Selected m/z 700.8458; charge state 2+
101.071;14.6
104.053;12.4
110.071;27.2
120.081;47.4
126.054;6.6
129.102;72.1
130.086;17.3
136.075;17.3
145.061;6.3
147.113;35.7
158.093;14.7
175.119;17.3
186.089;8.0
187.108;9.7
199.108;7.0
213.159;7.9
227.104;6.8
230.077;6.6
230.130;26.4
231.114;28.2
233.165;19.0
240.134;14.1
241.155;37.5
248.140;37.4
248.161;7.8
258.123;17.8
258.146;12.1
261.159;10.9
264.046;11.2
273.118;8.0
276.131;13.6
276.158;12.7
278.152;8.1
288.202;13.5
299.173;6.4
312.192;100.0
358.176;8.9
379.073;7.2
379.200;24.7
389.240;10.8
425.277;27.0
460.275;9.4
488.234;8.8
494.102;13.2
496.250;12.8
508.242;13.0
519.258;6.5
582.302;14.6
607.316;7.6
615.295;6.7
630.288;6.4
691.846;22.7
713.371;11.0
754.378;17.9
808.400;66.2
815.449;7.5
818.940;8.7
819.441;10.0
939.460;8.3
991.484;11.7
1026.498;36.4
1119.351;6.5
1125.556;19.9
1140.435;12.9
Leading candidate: QFVSGQFVETMK
Assignment confidence: 99%
Mods: none
Bond coverage: 10 of 11
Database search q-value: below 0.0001
Protein's organism: Diaphorina citri
Annotated peaks: 129.10 = y_1-H2O, 120.08 = immonium F, 248.14 = a_2, 1026.50 = y_9, 147.11 = y_1, 379.20 = y_3, 691.85 = precursor-H2O 2+, 1125.56 = y_10, 754.38 = y_6, 258.12 = b_2-H2O, 130.09 = y_1-NH3, 101.07 = a_1, 276.13 = b_2, 508.24 = y_4, 104.05 = immonium M, 358.18 = b_3-NH3, 939.46 = y_8, 278.15 = y_2, 273.12 = SGQ internal, 607.32 = y_5, 519.26 = b_5, 630.29 = b_6-NH3

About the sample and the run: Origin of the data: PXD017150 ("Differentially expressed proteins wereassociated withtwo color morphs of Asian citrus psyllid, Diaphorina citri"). The biological material was derived from Diaphorina citri. Proteins were digested with trypsin. Instrument for these spectra: Q Exactive.